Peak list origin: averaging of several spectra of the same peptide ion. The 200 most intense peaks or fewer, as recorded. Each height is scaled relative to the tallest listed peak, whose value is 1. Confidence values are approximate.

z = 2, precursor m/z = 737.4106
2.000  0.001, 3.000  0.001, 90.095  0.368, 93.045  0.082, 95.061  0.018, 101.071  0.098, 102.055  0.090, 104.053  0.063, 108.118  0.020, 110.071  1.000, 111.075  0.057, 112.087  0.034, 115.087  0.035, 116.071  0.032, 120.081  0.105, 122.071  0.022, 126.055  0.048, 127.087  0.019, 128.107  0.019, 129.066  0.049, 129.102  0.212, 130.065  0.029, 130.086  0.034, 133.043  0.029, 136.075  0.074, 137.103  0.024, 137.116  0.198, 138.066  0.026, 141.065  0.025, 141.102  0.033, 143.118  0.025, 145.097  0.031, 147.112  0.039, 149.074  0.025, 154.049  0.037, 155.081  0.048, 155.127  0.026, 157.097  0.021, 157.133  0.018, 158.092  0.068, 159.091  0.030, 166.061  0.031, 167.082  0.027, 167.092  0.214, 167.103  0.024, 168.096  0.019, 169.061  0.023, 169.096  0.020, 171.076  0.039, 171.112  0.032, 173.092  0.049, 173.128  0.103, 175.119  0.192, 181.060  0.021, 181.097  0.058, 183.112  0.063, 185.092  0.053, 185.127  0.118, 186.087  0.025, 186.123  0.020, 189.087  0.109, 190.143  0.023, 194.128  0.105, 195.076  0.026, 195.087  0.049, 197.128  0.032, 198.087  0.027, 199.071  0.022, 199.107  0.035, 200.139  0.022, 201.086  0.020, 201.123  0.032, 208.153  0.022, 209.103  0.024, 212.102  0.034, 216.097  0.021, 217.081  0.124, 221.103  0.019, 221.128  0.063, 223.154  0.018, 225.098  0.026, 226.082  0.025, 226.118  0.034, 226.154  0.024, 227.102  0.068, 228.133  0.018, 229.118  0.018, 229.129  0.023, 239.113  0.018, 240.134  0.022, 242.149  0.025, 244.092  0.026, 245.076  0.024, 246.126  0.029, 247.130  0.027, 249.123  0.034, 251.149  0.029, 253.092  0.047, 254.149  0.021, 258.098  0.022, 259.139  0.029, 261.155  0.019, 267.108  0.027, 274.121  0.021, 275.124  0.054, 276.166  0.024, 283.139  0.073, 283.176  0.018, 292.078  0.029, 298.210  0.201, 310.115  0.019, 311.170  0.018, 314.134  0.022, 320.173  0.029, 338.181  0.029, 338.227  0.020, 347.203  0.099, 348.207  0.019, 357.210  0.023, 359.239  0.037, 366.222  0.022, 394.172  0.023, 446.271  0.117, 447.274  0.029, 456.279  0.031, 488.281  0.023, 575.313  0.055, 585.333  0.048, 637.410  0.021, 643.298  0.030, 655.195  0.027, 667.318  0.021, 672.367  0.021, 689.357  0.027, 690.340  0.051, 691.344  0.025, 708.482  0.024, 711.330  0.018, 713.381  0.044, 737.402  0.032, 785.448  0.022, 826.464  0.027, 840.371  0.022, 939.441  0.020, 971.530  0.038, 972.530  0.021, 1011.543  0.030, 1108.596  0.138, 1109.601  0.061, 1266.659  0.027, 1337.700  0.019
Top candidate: K[Label:13C(6)15N(2)]ASAPGQISVNDLR[Label:13C(6)15N(4)]
P(correct): 90%
Share of listed intensity explained: 12%; Bonds covered: 8 of 13; From protein: 3-dehydroquinate dehydratase (aroD, P05194); Protein positions: 230-243
Ion assignments: 185.127 (y1); 298.210 (y2); 713.381 (y6); 826.464 (y7); 1011.543 (y9); 1108.596 (y10); 1266.659 (y12); 1337.700 (y13); 208.153 (b2); 366.222 (b4); 190.143 (b2-H2O); 338.227 (a4); 737.402 (precursor^2); 101.071 (imm(Q)); 1109.601 (y10 13C)

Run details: The sample was taken from Escherichia coli. The peptide ions were fragmented by HCD.